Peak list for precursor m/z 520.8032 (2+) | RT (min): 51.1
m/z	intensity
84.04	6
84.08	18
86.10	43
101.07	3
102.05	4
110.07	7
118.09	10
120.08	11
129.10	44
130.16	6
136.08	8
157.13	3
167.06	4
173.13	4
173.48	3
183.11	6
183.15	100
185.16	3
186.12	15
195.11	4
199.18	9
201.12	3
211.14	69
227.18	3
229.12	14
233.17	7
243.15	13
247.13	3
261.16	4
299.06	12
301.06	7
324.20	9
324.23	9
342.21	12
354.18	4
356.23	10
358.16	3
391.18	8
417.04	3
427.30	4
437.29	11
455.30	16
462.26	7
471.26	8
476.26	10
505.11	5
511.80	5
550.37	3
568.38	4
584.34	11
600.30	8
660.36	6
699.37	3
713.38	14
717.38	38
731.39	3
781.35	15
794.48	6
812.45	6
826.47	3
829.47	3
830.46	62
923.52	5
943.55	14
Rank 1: PLIGGKVEEV (prob. 0.99)
Modifications: none | Calculated monoisotopic mass: 1039.5914 Da | Precursor error: +0.5 ppm | Protein: PH domain leucine-rich repeat-containing protein phosphatase 1 (PHLPP1, O60346) | Taxon: Homo sapiens | Measured neutral mass: 1039.592 Da | Order not fixed by the main ion series: G5-E8
Assignments:
84.04	6	immonium E-18
84.08	18	immonium K-17
86.10	43	immonium L/I
101.07	3	?
102.05	4	immonium E
110.07	7	?
118.09	10	y1
120.08	11	?
129.10	44	?
130.16	6	?
136.08	8	?
157.13	3	?
167.06	4	?
173.13	4	?
173.48	3	?
183.11	6	?
183.15	100	a2
185.16	3	?
186.12	15	int(GK)
195.11	4	?
199.18	9	int(LI-28)
201.12	3	?
211.14	69	b2
227.18	3	int(LI)
229.12	14	y2-18
233.17	7	?
243.15	13	int(GGK)
247.13	3	y2
261.16	4	?
299.06	12	?
301.06	7	?
324.20	9	?
324.23	9	b3
342.21	12	int(GGKV)
354.18	4	?
356.23	10	int(IGGK)
358.16	3	y3-18
391.18	8	?
417.04	3	?
427.30	4	?
437.29	11	?
455.30	16	?
462.26	7	b9(2+)
471.26	8	?
476.26	10	?
505.11	5	?
511.80	5	prec-18(2+)
550.37	3	?
568.38	4	?
584.34	11	?
600.30	8	?
660.36	6	y6
699.37	3	y7-18
713.38	14	?
717.38	38	y7
731.39	3	?
781.35	15	?
794.48	6	b8
812.45	6	y8-18
826.47	3	?
829.47	3	?
830.46	62	y8
923.52	5	b9
943.55	14	y9

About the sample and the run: The sample material stems from Homo sapiens. Digestion enzyme: none used. The instrument in this experiment was Orbitrap Fusion; ions were fragmented by HCD.